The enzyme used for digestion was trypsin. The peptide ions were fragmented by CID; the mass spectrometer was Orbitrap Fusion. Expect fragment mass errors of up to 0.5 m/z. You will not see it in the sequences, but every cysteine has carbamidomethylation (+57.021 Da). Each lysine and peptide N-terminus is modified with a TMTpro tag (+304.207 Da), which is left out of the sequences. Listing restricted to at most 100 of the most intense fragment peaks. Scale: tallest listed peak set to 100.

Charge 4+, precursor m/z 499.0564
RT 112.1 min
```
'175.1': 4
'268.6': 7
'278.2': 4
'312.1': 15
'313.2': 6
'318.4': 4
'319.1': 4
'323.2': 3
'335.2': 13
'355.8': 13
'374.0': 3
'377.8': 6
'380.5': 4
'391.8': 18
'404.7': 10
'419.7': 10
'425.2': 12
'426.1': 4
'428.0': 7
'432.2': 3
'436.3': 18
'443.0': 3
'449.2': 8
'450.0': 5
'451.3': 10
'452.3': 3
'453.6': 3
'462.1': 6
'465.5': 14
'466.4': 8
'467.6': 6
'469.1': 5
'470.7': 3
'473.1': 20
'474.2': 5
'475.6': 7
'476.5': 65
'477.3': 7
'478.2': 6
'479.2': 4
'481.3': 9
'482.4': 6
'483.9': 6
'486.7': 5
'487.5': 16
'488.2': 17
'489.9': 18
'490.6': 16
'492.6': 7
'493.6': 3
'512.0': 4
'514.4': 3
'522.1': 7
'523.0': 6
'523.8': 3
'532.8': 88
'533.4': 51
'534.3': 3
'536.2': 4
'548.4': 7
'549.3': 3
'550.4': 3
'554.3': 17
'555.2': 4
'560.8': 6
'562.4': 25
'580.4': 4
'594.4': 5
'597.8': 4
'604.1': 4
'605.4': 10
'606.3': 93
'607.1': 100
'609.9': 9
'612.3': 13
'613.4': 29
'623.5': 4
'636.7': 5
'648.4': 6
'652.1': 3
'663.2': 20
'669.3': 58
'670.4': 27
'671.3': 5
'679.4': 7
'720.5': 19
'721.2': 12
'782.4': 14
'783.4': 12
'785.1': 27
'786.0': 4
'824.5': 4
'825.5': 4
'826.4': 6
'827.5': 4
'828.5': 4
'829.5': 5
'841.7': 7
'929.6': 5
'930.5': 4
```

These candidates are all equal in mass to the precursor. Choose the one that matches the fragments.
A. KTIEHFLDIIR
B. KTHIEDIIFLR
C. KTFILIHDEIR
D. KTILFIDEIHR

D, namely KTILFIDEIHR.

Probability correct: 0.99
Peak labels:
175.1: y1
312.1: y2
335.2: y5^2
391.8: y6^2
419.7: y10^3 or b2^2
425.2: y3
426.1: y3 isotope
465.5: y7^2
476.5: b3^2
532.8: b4^2
554.3: y4
555.2: y4 isotope
606.3: b5^2
663.2: b6^2
669.3: y5
670.4: y5 isotope
720.5: b7^2
782.4: y6
785.1: b8^2
929.6: y7